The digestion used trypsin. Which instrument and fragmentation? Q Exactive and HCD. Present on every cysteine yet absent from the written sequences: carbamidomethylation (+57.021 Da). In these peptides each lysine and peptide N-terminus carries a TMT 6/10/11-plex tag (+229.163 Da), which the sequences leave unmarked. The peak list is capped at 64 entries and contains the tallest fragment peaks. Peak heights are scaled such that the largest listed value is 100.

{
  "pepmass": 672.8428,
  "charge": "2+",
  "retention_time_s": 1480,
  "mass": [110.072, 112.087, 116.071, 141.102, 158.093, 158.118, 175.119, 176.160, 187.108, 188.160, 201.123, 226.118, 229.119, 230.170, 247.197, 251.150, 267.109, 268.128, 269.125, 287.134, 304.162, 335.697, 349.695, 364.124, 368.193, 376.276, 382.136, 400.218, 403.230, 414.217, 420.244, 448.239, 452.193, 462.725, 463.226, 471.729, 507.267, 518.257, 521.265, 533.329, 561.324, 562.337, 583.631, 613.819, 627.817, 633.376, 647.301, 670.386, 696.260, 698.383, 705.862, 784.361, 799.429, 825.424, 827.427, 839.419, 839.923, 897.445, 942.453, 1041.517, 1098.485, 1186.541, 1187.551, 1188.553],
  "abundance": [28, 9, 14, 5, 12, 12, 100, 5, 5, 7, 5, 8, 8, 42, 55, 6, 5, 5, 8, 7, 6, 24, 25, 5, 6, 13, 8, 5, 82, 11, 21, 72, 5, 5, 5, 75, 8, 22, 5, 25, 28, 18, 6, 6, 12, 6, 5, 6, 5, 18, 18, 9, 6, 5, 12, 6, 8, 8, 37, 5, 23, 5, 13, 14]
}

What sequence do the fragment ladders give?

The precursor's neutral mass is 1343.671 Da, given m/z 672.8428 and charge 2+.

From a start of water plus a proton (19.018), the y ions read from the C-terminal end:
y1 175.119: +156.101 = R
y2 304.162: +129.043 = E
y3 403.230: +99.068 = V
y4 518.257: +115.027 = D
y5 647.301: +129.044 = E
y6 784.361: +137.060 = H
y7 897.445: +113.084 = L/I
Taking the last y ion from MH+ leaves 447.23 = a gap that may be A + M(+15.99), or M + S, after taking off the terminal +229.16 (this step gives no order)

For the b series, read from the N-terminus and start from a proton (1.007):
b 448.239: +447.232 = a gap that may be A + M(+15.99), or M + S, after taking off the terminal +229.16 (this step gives no order)
b 561.324: +113.085 = L/I
b 698.383: +137.059 = H
b 827.427: +129.044 = E
b 942.453: +115.026 = D
b 1041.517: +99.064 = V
MH+ - H2O - last b ion: 285.15 = a gap that may be E + R, or V + W (this step gives no order)

Combined: <gap 447.232>LHEDVER. These steps give only the mass of each gap. L stands for leucine or isoleucine, which have the same mass.

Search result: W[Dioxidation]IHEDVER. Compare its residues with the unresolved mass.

- [TMT6plex]-W[Dioxidation]: calculated 447.232, observed 447.232
The peptide's calculated mass is 1343.667 Da.

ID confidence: 0.90
Peaks accounted for:
110.072 H immonium
112.087 R-NH3 immonium
158.093 y1-NH3
175.119 y1
201.123 int. VE-CO
229.119 int. VE
230.170 whole tag
251.150 int. IH
267.109 int. HE
287.134 y2-NH3
304.162 y2
364.124 int. HED-H2O
382.136 int. HED
403.230 y3
414.217 b4++
420.244 a1
448.239 b1
462.725 b5-H2O++
463.226 b5-H2O++ 13C
471.729 b5++
518.257 y4
521.265 b6++
533.329 a2
561.324 b2
647.301 y5
670.386 a3
698.383 b3
784.361 y6
799.429 a4
827.427 b4
897.445 y7
942.453 b5
1041.517 b6